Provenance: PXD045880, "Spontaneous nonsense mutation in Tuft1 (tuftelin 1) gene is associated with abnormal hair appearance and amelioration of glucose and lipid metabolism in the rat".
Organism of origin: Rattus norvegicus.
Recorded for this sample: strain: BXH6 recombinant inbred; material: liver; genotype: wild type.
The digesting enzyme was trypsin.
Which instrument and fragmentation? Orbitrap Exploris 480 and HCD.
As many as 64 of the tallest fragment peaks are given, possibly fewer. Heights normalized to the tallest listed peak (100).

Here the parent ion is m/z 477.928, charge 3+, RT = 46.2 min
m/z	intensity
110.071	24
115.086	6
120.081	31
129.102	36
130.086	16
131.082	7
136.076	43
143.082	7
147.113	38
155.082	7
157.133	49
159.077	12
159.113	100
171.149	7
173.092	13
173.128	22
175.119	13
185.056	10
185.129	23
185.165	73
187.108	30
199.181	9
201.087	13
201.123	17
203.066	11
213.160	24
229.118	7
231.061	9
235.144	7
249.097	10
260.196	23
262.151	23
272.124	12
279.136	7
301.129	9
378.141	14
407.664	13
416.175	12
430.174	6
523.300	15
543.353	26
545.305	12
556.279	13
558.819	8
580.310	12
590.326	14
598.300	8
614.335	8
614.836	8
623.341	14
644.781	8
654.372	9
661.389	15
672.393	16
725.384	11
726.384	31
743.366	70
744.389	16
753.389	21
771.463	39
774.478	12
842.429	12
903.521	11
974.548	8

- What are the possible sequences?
  SVEAAAELSAKDLK (0.99)

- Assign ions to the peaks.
  129.10: y1-H2O+, 130.09: y1-NH3+, 147.11: y1+, 159.11: a2+, 187.11: b2+, 260.20: y2+, 272.12: internal EAA, 523.30: y10++, 558.82: y11++, 614.34: y12-H2O++, 614.84: y12-NH3++, 623.34: y12++, 661.39: y6+, 753.39: b8-H2O+, 774.48: y7+, 903.52: y8+, 974.55: y9+

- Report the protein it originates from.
  Parathymosin (Ptms, P04550), residues 5 to 18.

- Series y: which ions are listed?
  y1, y2, y6, y7, y8, y9, y10, y11 and y12.

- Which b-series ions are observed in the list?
  b2.

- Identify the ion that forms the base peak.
  m/z 159.113, ion a2+, the first 2 residues (SV), charge 1+, minus CO.